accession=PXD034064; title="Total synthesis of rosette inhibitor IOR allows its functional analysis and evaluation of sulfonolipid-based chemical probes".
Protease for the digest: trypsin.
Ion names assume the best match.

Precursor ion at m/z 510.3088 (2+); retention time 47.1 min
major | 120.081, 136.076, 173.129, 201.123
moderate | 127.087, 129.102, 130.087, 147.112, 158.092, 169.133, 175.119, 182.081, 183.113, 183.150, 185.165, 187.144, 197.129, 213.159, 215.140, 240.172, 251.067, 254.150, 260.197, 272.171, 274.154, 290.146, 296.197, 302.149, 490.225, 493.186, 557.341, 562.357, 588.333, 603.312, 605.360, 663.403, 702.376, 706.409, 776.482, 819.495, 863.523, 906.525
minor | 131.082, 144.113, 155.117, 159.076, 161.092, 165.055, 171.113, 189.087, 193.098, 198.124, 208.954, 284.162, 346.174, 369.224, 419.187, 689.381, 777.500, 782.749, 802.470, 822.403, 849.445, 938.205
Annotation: y1 +K 147.112, y2 +L 260.197, y5 +SSK[Carbamyl] 605.360, y6 +T 706.409, y7 +L 819.495, y8 +S 906.525, b2 +LS 201.123, y1-H2O 129.102, y1-NH3 130.087, y5-NH3 588.333, y6-NH3 689.381, y7-NH3 802.470, b2-H2O 183.113, b3-H2O 296.197, a2 173.129, internal SSK[Carbamyl] 346.174
Shortlist:
1. LSLTSSK[Carbamyl]LK (confidence 90%)
Cleavages seen: 6 of 8
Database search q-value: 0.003
Organism: Salpingoeca rosetta